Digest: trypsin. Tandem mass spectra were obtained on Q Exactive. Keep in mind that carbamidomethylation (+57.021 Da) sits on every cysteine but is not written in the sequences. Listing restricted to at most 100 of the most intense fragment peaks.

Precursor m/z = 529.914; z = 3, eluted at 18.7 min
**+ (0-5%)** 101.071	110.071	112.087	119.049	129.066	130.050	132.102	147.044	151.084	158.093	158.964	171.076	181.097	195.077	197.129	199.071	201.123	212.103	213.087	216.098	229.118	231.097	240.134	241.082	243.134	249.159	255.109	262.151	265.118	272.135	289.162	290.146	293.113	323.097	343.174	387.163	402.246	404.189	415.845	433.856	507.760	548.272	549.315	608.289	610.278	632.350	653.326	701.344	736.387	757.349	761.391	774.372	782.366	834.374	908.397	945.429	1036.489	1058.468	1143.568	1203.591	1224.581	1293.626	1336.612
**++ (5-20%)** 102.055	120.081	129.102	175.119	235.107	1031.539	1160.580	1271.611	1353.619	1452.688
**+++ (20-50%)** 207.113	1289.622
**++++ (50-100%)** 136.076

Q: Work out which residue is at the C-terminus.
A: Arginine, symbol R.

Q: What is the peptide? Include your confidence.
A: AYEENREM[Oxidation]FLNR (prob. 0.99)

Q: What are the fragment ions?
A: immonium E = 102.055; immonium R-NH3 = 112.087; immonium F = 120.081; immonium Y = 136.076; y1-NH3 = 158.093; y1 = 175.119; a2 = 207.113; b2 = 235.107; internal YE-CO = 265.118; y2-NH3 = 272.135; y2 = 289.162; internal YE = 293.113; y3 = 402.246; y8(2+) = 548.272; y4 = 549.315; y5-CH4SO = 632.350; y6-CH4SO = 761.391; y8-CH4SO = 1031.539; y9-CH4SO = 1160.580; y9 = 1224.581; y10-CH4SO = 1289.622; y10 = 1353.619; y11-CH4SO = 1452.688

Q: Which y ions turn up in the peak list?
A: y1, y2, y3, y4, y8, y9 and y10.